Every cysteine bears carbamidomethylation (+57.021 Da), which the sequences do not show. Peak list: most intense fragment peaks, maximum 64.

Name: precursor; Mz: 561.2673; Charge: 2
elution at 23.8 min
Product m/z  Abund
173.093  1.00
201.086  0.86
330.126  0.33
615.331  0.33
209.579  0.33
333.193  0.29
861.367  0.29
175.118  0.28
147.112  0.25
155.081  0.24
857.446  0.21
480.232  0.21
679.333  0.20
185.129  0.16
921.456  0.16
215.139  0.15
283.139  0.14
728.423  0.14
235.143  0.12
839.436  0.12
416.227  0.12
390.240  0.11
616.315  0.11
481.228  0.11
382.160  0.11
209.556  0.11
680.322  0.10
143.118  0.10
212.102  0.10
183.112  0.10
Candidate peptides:
#1 AEELAQM[+15.9949]WK | confident
Mods: oxidation on M7
Formula: C49H76N12O16S
Matched intensity: 52%
Bonds covered: 6 of 8
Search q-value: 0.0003
Neutral mass: 1120.520 Da
Order taken from the database: A1-E2, A5-Q6
Ion assignments:
- 147.112: y(1)
- 333.193: y(2)
- 480.232: y(3)
- 679.333: y(5)
- 921.456: y(7)
- 201.086: b(2)
- 330.126: b(3)
- 416.227: y(3)-CH4SO
- 173.093: a(2)
- 185.129: int(LA)

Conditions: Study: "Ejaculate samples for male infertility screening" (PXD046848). Sample: Homo sapiens. Protease for the digest: trypsin. Recorded on Q Exactive HF.